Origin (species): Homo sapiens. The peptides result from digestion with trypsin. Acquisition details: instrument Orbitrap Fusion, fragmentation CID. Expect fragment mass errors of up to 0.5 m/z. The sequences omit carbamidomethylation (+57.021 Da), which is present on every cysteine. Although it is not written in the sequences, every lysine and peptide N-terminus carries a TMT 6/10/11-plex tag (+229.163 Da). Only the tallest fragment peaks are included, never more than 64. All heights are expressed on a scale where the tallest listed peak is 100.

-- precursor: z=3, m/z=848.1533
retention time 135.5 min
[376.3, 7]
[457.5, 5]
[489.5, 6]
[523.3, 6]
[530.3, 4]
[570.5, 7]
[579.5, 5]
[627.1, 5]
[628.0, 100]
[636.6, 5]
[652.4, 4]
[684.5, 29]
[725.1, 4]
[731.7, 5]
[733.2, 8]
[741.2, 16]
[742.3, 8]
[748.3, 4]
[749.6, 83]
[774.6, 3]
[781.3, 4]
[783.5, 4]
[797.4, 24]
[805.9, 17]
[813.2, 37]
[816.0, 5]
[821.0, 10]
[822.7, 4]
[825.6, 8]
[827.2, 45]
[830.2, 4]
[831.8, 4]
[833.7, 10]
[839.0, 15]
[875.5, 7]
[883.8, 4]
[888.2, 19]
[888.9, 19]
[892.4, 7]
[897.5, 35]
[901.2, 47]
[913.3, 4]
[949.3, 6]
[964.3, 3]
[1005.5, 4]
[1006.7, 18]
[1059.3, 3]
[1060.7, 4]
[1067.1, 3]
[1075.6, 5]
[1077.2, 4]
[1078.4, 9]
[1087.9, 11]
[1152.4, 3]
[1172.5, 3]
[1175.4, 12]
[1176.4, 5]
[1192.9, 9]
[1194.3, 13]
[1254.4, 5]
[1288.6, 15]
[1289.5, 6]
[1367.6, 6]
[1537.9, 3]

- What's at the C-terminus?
  K (lysine).

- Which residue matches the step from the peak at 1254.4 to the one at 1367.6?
  That is a gap of 113.2, so it matches leucine or isoleucine (L/I) (residue mass 113.1).

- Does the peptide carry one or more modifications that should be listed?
  Nope.

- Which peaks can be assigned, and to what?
  628.0 → b6(2+)
749.6 → y4
897.5 → b11(2+)
684.5 → b7(2+)
797.4 → b9(2+)
888.2 → b11-H2O(2+)
1288.6 → y9
839.0 → b10-H2O(2+)
1175.4 → y8
1078.4 → y7
1367.6 → b7
949.3 → y6
1289.5 → y9+i
1254.4 → b6
1176.4 → y8+i
913.3 → b3
652.4 → y3

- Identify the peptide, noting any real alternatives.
    YYKPEDLPETVPYLK (99%)

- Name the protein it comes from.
  RNA/RNP complex-1-interacting phosphatase (DUSP11, O75319), residues 99 to 113.

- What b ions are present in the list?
  b3, b6, b7, b9 and b11.

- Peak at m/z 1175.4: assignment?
  For m/z 1175.4, the assignment is y8: the last 8 residues (PETVPYLK), charge 1+.

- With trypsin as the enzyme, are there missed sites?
  There are none.